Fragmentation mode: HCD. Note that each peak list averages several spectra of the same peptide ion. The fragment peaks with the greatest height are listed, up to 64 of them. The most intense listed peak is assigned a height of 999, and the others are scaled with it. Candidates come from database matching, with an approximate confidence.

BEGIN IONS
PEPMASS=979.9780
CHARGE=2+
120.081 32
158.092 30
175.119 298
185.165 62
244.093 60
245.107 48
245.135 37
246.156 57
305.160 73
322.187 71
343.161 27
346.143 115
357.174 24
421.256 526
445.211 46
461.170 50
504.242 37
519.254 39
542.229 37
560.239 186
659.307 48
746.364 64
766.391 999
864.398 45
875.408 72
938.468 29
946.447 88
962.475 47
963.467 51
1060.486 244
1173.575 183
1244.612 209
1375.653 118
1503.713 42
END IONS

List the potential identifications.
VLGGEQMAINAEIEEEAR
Reliability: confident, 99%

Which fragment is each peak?
y1-NH3+ = 158.09, y1+ = 175.12, a2+ = 185.17, internal GGE = 244.09, y2+ = 246.16, internal LGGE = 357.17, y4+ = 504.24, y6+ = 746.36, y7+ = 875.41, y8+ = 946.45, y9+ = 1060.49, y10+ = 1173.58, y11+ = 1244.61, y12+ = 1375.65, y13+ = 1503.71

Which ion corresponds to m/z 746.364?
The ion observed at m/z 746.364 is y6+. It represents the last 6 residues (IEEEAR), charge 1+.

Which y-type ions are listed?
y1, y2, y4, y6, y7, y8, y9, y10, y11, y12 and y13.